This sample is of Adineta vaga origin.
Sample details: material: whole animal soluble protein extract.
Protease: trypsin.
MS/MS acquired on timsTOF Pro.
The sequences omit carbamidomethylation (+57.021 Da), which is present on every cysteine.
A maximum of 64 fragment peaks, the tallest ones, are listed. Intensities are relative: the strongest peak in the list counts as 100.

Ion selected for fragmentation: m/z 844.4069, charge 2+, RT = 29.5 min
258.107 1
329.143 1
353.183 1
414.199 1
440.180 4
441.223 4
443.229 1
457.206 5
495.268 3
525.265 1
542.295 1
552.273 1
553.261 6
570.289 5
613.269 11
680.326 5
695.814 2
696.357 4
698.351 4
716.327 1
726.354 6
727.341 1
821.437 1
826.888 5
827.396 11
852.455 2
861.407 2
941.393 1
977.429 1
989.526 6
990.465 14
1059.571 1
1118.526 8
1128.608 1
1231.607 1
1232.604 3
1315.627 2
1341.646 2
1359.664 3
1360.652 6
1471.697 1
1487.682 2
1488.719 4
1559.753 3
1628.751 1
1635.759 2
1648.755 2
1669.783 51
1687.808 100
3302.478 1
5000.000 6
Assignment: QAEQLQYTIGDHER
Conf.: 99%
Runners-up: n/a
Matched intensity: 65% | Bond coverage: 10 of 13 | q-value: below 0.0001 | Order not shown by the fragments: G10-D11, H12-R14
Assigned peaks:
258.107 1 ?
329.143 1 b3
353.183 1 ?
414.199 1 y7 2+
440.180 4 b4-NH3
441.223 4 y3
443.229 1 ?
457.206 5 b4
495.268 3 ?
525.265 1 ?
542.295 1 a5
552.273 1 b5-H2O
553.261 6 b5-NH3
570.289 5 b5
613.269 11 y5
680.326 5 y11 2+
695.814 2 ?
696.357 4 ?
698.351 4 b6
716.327 1 ?
726.354 6 y6
727.341 1 ?
821.437 1 ?
826.888 5 ?
827.396 11 y7
852.455 2 ?
861.407 2 b7
941.393 1 ?
977.429 1 ?
989.526 6 ?
990.465 14 y8
1059.571 1 ?
1118.526 8 y9
1128.608 1 ?
1231.607 1 y10
1232.604 3 ?
1315.627 2 ?
1341.646 2 y11-H2O
1359.664 3 y11
1360.652 6 ?
1471.697 1 y12-NH3
1487.682 2 ?
1488.719 4 y12
1559.753 3 y13
1628.751 1 ?
1635.759 2 ?
1648.755 2 ?
1669.783 51 ?
1687.808 100 parent
3302.478 1 ?
5000.000 6 ?